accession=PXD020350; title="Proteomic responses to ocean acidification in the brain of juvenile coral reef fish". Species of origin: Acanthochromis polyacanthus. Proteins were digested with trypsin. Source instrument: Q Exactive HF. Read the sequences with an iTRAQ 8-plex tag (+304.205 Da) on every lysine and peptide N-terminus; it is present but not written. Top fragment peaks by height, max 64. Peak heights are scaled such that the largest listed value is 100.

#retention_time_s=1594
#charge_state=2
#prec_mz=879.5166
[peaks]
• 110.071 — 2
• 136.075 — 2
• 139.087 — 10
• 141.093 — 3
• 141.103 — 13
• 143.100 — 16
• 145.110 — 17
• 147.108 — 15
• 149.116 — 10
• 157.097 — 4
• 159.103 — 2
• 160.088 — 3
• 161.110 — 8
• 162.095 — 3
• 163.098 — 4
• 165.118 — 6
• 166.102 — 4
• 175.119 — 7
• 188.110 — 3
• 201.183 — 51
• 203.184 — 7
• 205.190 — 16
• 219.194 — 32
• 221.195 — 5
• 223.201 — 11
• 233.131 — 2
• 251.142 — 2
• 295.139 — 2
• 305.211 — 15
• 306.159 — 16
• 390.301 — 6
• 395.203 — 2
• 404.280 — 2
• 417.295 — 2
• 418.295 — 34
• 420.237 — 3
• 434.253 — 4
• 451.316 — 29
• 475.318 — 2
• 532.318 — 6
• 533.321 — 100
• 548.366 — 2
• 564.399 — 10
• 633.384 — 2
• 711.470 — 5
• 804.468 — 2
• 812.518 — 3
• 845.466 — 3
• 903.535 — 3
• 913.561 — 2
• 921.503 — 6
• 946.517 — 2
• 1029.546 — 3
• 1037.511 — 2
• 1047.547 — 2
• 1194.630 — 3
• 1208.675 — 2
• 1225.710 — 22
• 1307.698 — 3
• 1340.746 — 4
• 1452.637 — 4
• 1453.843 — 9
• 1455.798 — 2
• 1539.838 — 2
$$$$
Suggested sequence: LDPTNTTFLK
Confidence: confident, 99%
Calculated mass: 1757.0185 Da; Mass error: +0.1 ppm; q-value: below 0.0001; Residues the ladder does not order: P3-N5
Marked peaks: b2 at 533.321, b1 at 418.295, y1 at 451.316, y8 at 1225.710, tag ion at 305.211, y2 at 564.399, a1 at 390.301, y3 at 711.470, y9 at 1340.746, b8 at 1194.630, b5 at 845.466, y4 at 812.518, b7-H2O at 1029.546, b9 at 1307.698, b7 at 1047.547, y5 at 913.561, y8-NH3 at 1208.675, b6 at 946.517